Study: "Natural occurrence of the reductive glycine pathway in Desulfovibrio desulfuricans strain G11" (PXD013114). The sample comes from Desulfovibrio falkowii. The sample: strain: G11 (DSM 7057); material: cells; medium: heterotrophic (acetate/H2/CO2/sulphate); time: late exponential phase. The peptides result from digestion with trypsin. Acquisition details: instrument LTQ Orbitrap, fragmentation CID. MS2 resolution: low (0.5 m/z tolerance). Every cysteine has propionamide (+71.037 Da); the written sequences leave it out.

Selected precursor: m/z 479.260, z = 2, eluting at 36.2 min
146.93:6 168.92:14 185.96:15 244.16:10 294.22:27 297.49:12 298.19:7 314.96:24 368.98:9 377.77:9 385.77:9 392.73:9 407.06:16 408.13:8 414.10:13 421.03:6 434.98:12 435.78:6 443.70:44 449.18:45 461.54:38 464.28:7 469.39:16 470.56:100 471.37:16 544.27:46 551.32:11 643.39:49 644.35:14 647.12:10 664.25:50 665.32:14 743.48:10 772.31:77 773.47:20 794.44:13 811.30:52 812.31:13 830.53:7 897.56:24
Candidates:
1. ANEVHIFK, probability 0.99
Calculated mass: 956.5080 Da | Cleavages seen: 7 of 7 | Protein's organism: Desulfovibrio falkowii
Labelled peaks:
470.56: precursor-H2O++
772.31: y6
811.30: b7
664.25: b6
643.39: y5
544.27: y4
443.70: y7++
294.22: y2
314.96: b3
773.47: y6 isotope
407.06: y3
185.96: b2
168.92: b2-NH3
644.35: y5 isotope
665.32: b6 isotope
812.31: b7 isotope
414.10: b4
647.12: b6-NH3
377.77: y6-H2O++
298.19: b3-NH3
146.93: y1